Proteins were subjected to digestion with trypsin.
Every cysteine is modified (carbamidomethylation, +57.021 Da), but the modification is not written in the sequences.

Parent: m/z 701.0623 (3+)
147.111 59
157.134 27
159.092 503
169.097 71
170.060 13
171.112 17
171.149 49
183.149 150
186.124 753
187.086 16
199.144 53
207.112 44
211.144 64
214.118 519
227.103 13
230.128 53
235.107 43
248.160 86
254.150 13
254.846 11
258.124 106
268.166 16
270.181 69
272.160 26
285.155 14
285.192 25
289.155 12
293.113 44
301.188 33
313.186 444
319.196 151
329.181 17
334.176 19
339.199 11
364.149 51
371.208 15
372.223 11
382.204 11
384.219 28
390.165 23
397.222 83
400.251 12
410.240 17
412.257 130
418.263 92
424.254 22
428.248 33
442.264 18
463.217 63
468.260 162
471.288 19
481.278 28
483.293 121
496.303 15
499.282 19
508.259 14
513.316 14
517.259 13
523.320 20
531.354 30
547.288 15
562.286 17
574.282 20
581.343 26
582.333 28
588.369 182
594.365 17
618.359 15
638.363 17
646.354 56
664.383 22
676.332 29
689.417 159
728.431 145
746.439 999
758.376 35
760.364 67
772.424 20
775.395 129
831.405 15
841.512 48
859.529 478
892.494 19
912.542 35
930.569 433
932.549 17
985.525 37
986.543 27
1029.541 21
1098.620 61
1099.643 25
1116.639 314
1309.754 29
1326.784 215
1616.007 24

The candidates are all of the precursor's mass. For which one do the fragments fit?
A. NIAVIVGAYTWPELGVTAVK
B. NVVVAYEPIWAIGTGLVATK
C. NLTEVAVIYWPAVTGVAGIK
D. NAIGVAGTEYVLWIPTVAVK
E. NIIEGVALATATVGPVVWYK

B

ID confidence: firm
Assignments: 147.11 y1 | 248.16 y2 | 319.20 y3 | 418.26 y4 | 531.35 y5 | 588.37 y6 | 689.42 y7 | 746.44 y8 | 859.53 y9 | 930.57 y10 | 1116.64 y11 | 1326.78 y13 | 214.12 b2 | 313.19 b3 | 412.26 b4 | 483.29 b5 | 646.35 b6 | 775.40 b7 | 985.53 b9 | 301.19 y3-H2O | 400.25 y4-H2O | 728.43 y8-H2O | 841.51 y9-H2O | 912.54 y10-H2O | 1098.62 y11-H2O | 1309.75 y13-NH3 | 758.38 b7-NH3 | 186.12 a2 | 285.19 a3 | 618.36 a6 | 171.11 VA internal | 171.15 VV-CO internal | 183.15 PI-CO internal | 199.14 VV internal | 207.11 AY-CO internal | 211.14 PI internal | 227.10 EP internal | 230.13 WA-CO internal | 235.11 AY internal | 254.15 IGT-H2O internal | 258.12 WA internal | 270.18 VVA internal | 272.16 IGT internal | 293.11 YE internal | 329.18 IGTG internal | 334.18 VAY internal | 364.15 AYE internal | 371.21 IWA internal | 390.17 YEP internal | 397.22 PIW internal | 463.22 VAYE internal | 468.26 PIWA internal | 581.34 PIWAI internal | 638.36 PIWAIG internal | 159.09 immonium W